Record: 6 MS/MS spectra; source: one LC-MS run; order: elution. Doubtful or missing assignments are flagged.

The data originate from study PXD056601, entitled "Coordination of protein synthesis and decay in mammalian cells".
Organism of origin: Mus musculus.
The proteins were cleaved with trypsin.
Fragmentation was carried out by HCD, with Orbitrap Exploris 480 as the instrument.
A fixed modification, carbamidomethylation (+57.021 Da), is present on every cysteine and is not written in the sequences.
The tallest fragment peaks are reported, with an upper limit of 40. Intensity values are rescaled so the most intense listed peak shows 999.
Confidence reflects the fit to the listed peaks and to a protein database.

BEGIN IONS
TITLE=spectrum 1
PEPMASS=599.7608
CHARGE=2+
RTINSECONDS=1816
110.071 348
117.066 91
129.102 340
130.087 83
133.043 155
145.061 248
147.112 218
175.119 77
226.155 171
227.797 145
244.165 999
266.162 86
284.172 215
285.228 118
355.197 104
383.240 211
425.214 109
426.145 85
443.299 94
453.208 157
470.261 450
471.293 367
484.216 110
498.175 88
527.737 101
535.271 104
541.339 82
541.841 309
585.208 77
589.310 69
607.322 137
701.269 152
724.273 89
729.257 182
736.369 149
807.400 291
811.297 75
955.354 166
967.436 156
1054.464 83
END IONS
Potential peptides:
1. SGSCAEHPEPK, probability 99%
Peak identities: y2 244.165, y4 470.261, imm. H 110.071, y1-H2O 129.102, y7 807.400, b2 145.061, y1 147.112, b7 729.257, y2-H2O 226.155, b9 955.354, y8 967.436, imm. C(cam) 133.043, a7 701.269, y6 736.369, y5 607.322, y8++ 484.216, y3-H2O 355.197, y9++ 527.737, a2 117.066, int(CAEH) 498.175, y9 1054.464, y1-NH3 130.087, y5-H2O 589.310

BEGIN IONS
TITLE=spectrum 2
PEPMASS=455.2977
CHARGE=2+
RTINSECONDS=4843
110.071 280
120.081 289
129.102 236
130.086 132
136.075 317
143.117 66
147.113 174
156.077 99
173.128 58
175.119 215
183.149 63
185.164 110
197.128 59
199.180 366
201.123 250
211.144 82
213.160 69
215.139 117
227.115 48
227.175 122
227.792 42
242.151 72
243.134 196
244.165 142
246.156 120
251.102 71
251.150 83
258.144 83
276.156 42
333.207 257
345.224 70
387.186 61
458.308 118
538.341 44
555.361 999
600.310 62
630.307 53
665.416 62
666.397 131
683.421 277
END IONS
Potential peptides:
1. LLQPLVAR, probability 99%
Peak identities: y5 555.361, a2 199.180, y6 683.421, y1 175.119, y6-NH3 666.397, b2 227.175, y2 246.156, y4 458.308, int(LV-CO) 185.164, int(PL) 211.144, int(LQ) 242.151, y3 345.224, int(LV) 213.160, int(PL-CO) 183.149

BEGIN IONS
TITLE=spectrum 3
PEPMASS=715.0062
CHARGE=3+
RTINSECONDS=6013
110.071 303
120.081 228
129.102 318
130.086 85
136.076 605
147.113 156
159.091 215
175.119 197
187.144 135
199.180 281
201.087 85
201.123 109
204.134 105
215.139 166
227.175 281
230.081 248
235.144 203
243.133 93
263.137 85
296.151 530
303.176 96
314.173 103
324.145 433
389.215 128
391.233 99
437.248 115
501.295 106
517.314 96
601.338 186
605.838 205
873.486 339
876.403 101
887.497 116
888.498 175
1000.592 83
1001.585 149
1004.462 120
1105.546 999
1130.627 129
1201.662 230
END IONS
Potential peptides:
1. YM(ox)TISDEWDIPEKQPFK, probability 60%
2. none of these, probability 40%
Peak identities: imm. Y 136.076, y7 873.486, y1-H2O 129.102, imm. F 120.081, imm. W 159.091, y1 147.113, y7++ 437.248, y3 391.233, y1-NH3 130.086

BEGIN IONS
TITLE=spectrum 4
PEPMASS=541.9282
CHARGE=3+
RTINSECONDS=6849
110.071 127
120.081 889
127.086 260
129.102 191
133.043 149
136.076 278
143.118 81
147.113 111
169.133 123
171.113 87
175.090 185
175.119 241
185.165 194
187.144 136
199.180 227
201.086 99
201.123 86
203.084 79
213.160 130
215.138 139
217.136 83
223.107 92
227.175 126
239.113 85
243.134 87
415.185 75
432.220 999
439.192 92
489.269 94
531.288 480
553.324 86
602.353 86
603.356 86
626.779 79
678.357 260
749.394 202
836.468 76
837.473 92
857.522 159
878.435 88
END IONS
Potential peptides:
1. AMTLEEAEAFVGAER, probability 99%
Peak identities: y4 432.220, imm. F 120.081, y5 531.288, y6 678.357, y1 175.119, y7 749.394, a2 175.090, int(TL) 215.138, int(TL-CO) 187.144, int(EA) 201.086, y8 878.435, int(LE) 243.134, b2 203.084

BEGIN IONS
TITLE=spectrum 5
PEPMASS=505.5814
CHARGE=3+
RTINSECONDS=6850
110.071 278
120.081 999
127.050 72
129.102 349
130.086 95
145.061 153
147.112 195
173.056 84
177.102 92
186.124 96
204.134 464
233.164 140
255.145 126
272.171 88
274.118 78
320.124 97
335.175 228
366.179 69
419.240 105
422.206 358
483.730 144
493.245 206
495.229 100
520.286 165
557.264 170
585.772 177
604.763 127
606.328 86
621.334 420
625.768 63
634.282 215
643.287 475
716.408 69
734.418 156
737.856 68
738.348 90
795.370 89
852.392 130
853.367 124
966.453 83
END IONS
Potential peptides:
1. CSEGSFLLTTFPR, probability 90%
Peak identities: imm. F 120.081, y5 621.334, y4 520.286, y6 734.418, y2-NH3 255.145, y3 419.240, y2 272.171, y6-H2O 716.408

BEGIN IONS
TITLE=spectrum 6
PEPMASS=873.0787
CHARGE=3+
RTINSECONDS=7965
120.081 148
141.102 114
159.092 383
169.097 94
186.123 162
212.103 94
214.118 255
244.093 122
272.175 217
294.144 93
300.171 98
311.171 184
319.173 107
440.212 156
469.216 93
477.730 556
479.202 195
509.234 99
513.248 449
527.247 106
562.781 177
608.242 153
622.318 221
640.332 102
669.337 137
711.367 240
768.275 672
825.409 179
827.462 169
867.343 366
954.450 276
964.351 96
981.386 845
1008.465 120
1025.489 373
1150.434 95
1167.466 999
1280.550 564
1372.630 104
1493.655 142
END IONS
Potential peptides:
1. NPVESIANEAVNVLWNVCECSGR, probability 98%
Peak identities: y9 1167.466, y8 981.386, y6 768.275, y10 1280.550, imm. W 159.092, b10 1025.489, y7 867.343, b9 954.450, int(VN) 214.118, b7 711.367, b6-H2O 622.318, int(LW-CO) 272.175, y4 479.202, b3 311.171, b8 825.409, int(VN-CO) 186.123, b4 440.212, y5 608.242, y12 1493.655, int(NE) 244.093, b10-NH3 1008.465, y3 319.173, b5 527.247, b6 640.332, b5-H2O 509.234, int(LW) 300.171, y8-NH3 964.351, y9-NH3 1150.434, b2 212.103, b3-NH3 294.144